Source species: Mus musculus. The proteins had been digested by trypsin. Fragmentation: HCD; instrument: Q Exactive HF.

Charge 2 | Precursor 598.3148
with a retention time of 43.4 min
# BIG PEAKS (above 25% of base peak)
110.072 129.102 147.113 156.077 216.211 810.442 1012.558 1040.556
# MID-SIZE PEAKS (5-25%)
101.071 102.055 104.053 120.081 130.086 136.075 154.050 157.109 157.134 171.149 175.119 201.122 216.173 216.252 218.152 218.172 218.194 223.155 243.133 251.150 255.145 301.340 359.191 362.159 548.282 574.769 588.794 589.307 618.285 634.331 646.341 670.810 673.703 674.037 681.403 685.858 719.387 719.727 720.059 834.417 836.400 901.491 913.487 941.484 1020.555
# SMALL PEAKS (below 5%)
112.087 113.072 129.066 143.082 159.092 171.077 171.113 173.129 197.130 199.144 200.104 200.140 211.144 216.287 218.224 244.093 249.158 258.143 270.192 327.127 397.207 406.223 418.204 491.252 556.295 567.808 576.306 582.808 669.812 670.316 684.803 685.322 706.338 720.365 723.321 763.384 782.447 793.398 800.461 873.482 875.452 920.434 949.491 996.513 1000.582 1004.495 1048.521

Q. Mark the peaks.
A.
| m/z | ion |
|---|---|
| 156.08 | y1+ |
| 255.15 | y2+ |
| 270.19 | b2+ |
| 681.40 | b6+ |
| 810.44 | b7+ |
| 941.48 | b8+ |
| 1040.56 | b9+ |
| 782.45 | a7+ |
| 913.49 | a8+ |
| 1012.56 | a9+ |
| 589.31 | precursor-H2O++ |
| 102.06 | imm E |
| 104.05 | imm M |
| 110.07 | imm H |
| 112.09 | imm R-NH3 |

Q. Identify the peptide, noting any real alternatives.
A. RLPVTNEMVH [very high]